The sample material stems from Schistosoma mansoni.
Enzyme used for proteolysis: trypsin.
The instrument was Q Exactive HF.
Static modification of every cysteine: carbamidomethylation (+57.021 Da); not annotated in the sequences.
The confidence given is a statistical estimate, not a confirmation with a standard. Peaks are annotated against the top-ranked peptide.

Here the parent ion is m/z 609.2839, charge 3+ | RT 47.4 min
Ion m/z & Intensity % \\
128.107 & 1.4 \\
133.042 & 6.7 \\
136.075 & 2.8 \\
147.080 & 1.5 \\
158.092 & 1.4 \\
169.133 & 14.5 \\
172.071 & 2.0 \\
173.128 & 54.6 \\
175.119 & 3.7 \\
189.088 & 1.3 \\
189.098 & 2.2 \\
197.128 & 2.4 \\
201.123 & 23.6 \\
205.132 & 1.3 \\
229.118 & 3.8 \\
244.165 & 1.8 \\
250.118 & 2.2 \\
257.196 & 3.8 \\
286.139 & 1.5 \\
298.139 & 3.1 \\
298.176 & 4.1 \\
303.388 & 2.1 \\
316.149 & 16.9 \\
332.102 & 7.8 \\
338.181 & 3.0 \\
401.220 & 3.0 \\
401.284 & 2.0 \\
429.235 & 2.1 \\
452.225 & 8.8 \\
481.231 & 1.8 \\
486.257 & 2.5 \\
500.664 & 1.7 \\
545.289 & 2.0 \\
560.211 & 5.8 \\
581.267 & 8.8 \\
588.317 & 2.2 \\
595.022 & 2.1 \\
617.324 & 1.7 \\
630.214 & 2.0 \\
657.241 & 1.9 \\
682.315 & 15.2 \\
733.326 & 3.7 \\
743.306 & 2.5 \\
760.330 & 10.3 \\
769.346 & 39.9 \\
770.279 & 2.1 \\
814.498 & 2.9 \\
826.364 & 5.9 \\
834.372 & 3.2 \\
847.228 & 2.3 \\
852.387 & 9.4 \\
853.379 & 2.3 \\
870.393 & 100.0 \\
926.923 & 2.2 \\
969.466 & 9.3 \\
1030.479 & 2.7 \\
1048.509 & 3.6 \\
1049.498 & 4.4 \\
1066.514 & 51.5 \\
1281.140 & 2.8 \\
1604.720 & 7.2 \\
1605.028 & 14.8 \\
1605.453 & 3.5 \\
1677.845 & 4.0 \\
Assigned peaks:
175.12 y1 +R
338.18 y2 +Y
452.23 y3 +N
581.27 y4 +E
682.32 y5 +T
769.35 y6 +S
870.39 y7 +T
969.47 y8 +V
1066.51 y9 +P
201.12 b2 +SL
316.15 b3 +D
429.24 b4 +L
486.26 b5 +G
760.33 b7 +NC
158.09 y1-NH3
852.39 y7-H2O
1048.51 y9-H2O
1049.50 y9-NH3
298.14 b3-H2O
743.31 b7-NH3
173.13 a2
169.13 int. PV-CO
172.07 int. GN
189.09 int. TS
197.13 int. PV
229.12 int. LD
286.14 int. DLG
298.18 int. PVT
332.10 int. GNC
133.04 immonium C(cam)
136.08 immonium Y
Possible sequences: {"SLDLGNCPVTSTENYR": "near certain, 99%"}
Modifications: only the fixed ones
Calculated monoisotopic mass: 1824.8312 Da
Share of listed intensity explained: 80%
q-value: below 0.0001
Measured neutral mass: 1824.830 Da
Order not shown by the fragments: S1-L2, N6-C7